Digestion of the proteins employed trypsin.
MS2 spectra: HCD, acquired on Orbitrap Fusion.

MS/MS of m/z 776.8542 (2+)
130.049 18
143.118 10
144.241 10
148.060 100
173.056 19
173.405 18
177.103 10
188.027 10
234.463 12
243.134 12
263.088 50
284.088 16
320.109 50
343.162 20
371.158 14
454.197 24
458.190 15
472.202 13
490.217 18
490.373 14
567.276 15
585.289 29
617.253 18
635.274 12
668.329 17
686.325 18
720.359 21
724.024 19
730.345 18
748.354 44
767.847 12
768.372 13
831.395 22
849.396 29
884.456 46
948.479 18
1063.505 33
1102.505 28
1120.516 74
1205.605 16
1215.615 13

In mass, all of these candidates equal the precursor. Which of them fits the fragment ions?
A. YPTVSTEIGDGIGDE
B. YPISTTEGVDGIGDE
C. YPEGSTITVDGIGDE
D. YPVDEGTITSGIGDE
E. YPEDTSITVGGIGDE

C, peptide YPEGSTITVDGIGDE.

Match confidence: firm
Ions assigned:
148.060,y1+
1120.516,b11+
263.088,y2+
320.109,y3+
748.354,b7+
1063.505,b10+
585.289,internal PEGSTI
849.396,b8+
1102.505,b11-H2O+
831.395,b8-H2O+
720.359,a7+
343.162,internal DGIG
173.056,internal DG
130.049,y1-H2O+
948.479,b9+
617.253,b6-H2O+
490.217,y5+
730.345,b7-H2O+
371.158,internal PEGS
472.202,y5-H2O+
767.847,parent-H2O++
635.274,b6+